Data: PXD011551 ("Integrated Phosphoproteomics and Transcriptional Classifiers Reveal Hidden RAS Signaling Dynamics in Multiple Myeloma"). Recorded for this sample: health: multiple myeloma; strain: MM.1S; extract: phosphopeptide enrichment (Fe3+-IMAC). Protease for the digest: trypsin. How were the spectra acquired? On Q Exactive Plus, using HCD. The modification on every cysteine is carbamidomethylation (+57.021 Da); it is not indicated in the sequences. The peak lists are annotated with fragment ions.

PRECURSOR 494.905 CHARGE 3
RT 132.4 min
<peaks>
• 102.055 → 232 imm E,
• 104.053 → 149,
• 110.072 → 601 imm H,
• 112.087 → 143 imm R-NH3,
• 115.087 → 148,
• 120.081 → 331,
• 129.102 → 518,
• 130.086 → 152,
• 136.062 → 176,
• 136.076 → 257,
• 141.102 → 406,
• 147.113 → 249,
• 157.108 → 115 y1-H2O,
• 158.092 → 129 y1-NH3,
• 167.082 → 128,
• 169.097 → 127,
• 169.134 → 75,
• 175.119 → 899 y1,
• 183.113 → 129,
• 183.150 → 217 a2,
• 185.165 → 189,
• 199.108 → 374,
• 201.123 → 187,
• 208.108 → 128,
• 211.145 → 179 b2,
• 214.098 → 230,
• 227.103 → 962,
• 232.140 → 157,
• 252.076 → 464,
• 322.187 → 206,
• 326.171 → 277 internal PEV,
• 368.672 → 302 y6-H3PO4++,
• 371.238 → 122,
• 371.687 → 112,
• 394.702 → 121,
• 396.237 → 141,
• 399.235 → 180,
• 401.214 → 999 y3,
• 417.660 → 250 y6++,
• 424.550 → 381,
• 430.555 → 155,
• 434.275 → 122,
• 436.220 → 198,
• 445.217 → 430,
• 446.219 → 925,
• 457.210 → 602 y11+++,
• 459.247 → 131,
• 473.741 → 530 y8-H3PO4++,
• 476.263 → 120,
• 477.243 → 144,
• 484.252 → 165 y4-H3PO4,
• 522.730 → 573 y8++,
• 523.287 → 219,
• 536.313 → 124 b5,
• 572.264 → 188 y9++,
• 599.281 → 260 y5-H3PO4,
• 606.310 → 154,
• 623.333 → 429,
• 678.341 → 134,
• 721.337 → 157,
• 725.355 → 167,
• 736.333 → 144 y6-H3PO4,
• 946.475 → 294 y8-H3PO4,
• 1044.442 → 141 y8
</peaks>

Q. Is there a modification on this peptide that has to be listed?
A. Yes; phosphorylation on T9.

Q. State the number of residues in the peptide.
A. Peptide length = 12 residues.

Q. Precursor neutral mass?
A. 1481.693 Da, where the mass equals 3 times (m/z − 1.00728).

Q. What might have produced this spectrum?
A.
- IPEVPLHDT(ph)PER	99%